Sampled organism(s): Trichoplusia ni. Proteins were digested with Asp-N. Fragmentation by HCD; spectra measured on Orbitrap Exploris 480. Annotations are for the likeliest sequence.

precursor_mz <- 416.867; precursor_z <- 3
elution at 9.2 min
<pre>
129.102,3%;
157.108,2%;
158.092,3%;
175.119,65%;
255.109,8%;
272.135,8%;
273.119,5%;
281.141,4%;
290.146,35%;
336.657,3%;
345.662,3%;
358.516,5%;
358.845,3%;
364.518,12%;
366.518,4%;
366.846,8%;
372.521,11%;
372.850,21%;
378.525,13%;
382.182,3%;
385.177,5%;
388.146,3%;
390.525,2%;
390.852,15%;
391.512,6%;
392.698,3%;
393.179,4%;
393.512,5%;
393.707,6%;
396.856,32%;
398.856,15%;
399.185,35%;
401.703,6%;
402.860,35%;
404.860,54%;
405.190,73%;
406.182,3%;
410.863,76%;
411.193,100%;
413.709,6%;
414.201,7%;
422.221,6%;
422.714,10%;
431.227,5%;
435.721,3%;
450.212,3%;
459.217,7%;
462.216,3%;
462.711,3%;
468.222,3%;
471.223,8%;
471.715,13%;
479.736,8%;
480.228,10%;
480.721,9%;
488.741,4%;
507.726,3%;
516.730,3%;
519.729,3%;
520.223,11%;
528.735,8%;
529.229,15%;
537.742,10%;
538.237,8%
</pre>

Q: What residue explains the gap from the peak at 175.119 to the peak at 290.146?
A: The step is 115.027; aspartate (D) has residue mass 115.027 and matches it.

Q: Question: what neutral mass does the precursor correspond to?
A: 1247.579 Da, i.e. (m/z − 1.00728) × 3.

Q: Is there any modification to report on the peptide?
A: No modifications to list.

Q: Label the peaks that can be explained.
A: 157.108 y1-18, 158.092 y1-17, 175.119 y1, 255.109 b2-17, 272.135 b2, 273.119 y2-17, 281.141 y4^2, 290.146 y2, 336.657 y5-18^2, 345.662 y5^2, 378.525 y8^3, 388.146 y3-17, 410.863 precursor-18^3, 411.193 precursor-17^3, 413.709 b6-18^2, 414.201 b6-17^2, 422.714 b6^2, 471.223 b7-18^2, 471.715 b7-17^2, 480.228 b7^2, 480.721 y7-17^2, 528.735 b8-18^2, 529.229 b8-17^2, 537.742 b8^2

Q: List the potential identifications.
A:
1) DRMRERDDR (99%)